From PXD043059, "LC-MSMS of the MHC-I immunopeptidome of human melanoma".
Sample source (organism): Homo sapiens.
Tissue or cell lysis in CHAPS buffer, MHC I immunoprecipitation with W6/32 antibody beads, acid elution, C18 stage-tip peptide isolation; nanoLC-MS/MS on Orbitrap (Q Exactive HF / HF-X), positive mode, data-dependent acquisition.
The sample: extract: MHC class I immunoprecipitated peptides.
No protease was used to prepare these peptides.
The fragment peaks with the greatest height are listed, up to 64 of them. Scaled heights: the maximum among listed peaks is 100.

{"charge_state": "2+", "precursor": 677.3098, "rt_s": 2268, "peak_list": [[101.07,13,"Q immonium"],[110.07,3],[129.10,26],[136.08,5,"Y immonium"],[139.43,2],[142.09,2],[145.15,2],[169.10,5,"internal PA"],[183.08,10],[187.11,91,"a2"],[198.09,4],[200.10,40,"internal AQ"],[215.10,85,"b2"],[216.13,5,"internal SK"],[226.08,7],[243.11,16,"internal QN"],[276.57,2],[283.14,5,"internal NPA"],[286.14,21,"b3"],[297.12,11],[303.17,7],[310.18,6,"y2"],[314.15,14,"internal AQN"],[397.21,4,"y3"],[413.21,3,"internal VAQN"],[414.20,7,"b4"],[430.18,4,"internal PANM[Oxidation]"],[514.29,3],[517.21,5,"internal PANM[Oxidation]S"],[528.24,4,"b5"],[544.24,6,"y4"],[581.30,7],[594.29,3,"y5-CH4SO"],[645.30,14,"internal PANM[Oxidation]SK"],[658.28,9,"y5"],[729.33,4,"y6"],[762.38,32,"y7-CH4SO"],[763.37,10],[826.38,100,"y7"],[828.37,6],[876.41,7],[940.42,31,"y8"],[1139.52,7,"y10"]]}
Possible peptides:
1. DVAQNPANM[Oxidation]SKY [0.99]
Monoisotopic mass: 1352.6031 Da
Bonds covered: 9 of 11
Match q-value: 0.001
Residues the ladder does not order: D1-V2, K11-Y12